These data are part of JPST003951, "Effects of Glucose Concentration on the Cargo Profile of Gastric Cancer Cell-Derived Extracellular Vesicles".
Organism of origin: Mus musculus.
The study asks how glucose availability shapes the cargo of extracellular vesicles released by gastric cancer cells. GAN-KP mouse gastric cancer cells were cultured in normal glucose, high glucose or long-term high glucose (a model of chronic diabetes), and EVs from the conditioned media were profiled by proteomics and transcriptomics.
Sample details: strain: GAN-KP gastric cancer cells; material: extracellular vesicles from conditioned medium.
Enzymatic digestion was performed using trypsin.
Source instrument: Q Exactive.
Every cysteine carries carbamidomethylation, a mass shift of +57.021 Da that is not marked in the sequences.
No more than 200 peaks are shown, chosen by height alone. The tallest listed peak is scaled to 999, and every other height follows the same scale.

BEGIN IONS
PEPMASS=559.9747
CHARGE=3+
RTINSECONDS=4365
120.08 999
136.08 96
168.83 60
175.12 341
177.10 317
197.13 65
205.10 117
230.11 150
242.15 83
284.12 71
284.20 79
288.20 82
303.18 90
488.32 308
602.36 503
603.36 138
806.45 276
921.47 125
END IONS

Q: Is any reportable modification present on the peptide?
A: The answer is no.

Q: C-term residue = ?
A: The residue is arginine (R).

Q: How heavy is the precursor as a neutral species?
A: It is 1676.902 Da, since (m/z − 1.00728) × 3 gives that value.

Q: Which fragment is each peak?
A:
175.12  y1
288.20  y2
488.32  y4
602.36  y5
806.45  y7
921.47  y8
230.11  b2
177.10  int. GF-28
205.10  int. GF
242.15  int. QL
284.20  int. LGL
120.08  imm. F
603.36  y5 iso1

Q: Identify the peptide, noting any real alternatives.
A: {"TQLGLLMDGFNSLLR": "99%"}

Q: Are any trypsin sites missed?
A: Zero missed sites.

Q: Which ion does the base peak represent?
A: That's imm. F at m/z 120.08, in other words the immonium ion of phenylalanine.

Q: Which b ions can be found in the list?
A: b2.

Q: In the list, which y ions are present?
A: y1, y2, y4, y5, y7 and y8.